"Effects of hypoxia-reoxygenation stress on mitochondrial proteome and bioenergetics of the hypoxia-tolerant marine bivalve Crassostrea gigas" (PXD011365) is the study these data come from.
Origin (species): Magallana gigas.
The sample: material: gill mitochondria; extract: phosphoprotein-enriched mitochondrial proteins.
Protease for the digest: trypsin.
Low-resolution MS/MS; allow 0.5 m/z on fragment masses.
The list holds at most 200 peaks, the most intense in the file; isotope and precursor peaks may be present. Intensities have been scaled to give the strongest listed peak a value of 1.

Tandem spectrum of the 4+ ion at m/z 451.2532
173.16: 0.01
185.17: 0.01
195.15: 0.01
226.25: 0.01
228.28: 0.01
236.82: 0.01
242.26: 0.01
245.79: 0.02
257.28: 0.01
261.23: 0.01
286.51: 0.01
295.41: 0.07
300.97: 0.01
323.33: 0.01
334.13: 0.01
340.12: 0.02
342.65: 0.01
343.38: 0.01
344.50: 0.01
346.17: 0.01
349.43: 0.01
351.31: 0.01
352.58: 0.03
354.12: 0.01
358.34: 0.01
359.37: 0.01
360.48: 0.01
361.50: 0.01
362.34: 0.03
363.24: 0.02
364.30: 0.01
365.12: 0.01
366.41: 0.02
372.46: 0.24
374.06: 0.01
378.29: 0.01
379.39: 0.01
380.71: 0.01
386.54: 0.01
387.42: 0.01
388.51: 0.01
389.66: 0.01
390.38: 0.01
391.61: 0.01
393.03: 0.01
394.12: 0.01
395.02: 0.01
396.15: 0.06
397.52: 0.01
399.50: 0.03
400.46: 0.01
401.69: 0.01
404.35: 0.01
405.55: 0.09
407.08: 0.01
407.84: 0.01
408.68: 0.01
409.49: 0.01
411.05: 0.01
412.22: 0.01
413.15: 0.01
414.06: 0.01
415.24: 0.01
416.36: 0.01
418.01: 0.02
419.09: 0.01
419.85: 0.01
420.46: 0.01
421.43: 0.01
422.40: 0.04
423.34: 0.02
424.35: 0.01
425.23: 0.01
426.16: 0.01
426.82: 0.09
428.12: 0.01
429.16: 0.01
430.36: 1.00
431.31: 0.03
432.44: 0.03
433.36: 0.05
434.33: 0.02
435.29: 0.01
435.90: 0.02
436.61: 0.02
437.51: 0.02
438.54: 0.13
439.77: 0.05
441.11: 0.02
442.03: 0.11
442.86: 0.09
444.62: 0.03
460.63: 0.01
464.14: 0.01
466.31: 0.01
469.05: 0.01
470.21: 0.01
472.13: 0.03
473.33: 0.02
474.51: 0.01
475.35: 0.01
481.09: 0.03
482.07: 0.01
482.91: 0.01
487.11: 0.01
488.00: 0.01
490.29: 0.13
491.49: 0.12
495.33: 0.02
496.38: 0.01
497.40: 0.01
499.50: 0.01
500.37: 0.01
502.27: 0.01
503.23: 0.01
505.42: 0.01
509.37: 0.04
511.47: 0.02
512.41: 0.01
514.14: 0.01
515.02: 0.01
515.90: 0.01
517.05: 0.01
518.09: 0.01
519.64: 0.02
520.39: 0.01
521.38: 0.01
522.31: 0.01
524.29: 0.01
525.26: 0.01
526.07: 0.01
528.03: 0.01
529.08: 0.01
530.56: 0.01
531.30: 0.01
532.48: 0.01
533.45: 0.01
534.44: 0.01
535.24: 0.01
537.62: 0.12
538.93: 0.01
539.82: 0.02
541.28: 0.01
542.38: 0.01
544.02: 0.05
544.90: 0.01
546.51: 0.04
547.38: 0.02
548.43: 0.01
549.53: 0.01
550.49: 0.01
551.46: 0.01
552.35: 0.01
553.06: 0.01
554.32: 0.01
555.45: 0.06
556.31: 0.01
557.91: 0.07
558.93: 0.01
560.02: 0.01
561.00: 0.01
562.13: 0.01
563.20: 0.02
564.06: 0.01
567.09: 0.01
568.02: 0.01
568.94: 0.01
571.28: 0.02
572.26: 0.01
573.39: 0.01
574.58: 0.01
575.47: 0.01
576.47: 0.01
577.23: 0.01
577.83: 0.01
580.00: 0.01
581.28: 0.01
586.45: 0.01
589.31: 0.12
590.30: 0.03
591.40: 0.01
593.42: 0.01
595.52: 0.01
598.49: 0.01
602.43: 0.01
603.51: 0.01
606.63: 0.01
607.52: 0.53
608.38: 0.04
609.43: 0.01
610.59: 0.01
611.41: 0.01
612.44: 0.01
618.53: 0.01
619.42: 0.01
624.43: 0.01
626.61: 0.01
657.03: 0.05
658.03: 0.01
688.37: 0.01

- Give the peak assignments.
  y3 +TNK (362.34), y4 +Q (490.29), y5 +V (589.31), y8(2+) +PPV (442.03), y10(2+) +PV (539.82), b11(2+) (557.91), b11(3+) (372.46), b12(2+) +V (607.52), b12(3+) (405.55), b13(2+) +V (657.03), b13(3+) (438.54), y5 M+1 (590.30)

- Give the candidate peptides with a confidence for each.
  ATGQTHKPVPPVVQTNK
Assignment confidence: very high
Also possible: none found

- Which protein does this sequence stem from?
  Calcium-dependent secretion activator 1 (A0A8W8LK43), residues 598 to 614; the same sequence is also encoded elsewhere (other genes: 1).

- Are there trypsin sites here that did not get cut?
  Missed cleavages: none.

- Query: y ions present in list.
  y3, y4, y5, y8 and y10.